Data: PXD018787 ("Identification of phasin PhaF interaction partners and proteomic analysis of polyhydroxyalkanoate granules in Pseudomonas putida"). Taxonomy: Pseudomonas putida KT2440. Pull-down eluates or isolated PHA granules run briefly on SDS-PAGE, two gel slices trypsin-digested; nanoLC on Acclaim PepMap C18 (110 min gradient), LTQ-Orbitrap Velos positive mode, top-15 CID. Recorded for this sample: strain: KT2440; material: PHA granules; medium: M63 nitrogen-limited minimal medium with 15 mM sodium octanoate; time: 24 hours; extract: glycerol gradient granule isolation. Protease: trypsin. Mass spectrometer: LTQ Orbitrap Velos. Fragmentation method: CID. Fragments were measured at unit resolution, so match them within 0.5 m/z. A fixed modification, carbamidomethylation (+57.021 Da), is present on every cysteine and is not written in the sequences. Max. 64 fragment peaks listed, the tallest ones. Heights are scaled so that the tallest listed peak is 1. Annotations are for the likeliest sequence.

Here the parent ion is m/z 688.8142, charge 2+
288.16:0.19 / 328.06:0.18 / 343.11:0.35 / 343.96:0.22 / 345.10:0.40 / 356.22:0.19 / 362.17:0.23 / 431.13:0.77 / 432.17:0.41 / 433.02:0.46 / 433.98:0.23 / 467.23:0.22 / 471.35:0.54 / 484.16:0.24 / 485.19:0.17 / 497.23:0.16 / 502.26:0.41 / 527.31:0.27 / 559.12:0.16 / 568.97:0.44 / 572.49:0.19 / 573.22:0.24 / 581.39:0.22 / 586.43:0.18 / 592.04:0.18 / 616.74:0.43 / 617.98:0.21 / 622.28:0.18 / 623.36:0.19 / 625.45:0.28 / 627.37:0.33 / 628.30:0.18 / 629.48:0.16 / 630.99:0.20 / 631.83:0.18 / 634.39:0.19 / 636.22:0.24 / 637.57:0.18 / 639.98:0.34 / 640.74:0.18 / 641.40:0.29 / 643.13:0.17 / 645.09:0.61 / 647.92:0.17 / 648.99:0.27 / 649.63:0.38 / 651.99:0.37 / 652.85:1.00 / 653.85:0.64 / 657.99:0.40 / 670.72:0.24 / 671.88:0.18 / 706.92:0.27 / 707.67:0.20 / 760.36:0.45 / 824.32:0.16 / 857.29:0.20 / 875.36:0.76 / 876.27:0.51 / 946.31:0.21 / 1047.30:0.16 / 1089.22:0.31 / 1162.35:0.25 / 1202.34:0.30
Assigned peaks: 288.16 -> y2 +LR; 760.36 -> y7; 875.36 -> y8 +D; 946.31 -> y9 +A; 1047.30 -> y10 +T; 1162.35 -> y11 +D; 431.13 -> b4; 502.26 -> b5 +A; 1089.22 -> b11; 1202.34 -> b12 +L; 857.29 -> y8-H2O; 484.16 -> b5-H2O; 876.27 -> y8+i
Possible peptides:
* DVDTADSGEQALR (confidence 99%)
Mods: none; Precursor error: -5.6 ppm; Matched intensity: 25%; Cleavages seen: 7 of 12; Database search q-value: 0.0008; Precursor neutral mass: 1375.614 Da; Residues whose order the peaks leave open: D1-V2, S7-A11